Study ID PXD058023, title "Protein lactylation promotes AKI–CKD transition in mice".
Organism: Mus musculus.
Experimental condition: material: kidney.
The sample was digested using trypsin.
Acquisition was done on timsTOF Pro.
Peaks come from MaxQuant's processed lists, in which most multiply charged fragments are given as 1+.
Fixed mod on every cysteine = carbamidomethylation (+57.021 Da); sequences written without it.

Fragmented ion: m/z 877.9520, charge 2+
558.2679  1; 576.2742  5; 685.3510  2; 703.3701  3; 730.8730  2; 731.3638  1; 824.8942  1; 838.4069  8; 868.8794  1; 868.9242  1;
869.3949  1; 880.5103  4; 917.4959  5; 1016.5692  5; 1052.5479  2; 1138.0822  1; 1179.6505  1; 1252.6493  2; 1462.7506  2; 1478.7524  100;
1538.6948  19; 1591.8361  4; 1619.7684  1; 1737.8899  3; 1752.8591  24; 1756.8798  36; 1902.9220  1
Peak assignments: 576.27 y5+ | 838.41 y7+ +VY | 1052.55 y8+ +K[+86.0368] | 1252.65 y10+ +SL | 1478.75 y12+ +PE | 1591.84 y13+ +L | 703.37 b6+ | 917.50 b7+ +K[+86.0368] | 1016.57 b8+ +V | 1179.65 b9+ +Y | 558.27 y5-H2O+ | 730.87 y12-H2O++ | 731.36 y12-NH3++ | 685.35 b6-H2O+
Plausible peptides:
  YLPESLK[+86.0368]VYGTVYH, probability 90%
Modifications: hydroxyisobutyrylation on K7
Formula: C84H123N17O24
Theoretical neutral mass: 1753.8927 Da
Error: -1.8 ppm
Matched intensity: 59%
Backbone bonds with an ion: 7 of 13
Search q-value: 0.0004
Protein: Glycine N-acyltransferase (Glyat, Q91XE0)
Order not fixed by the main ion series: P3-E4, S5-L6, G10-H14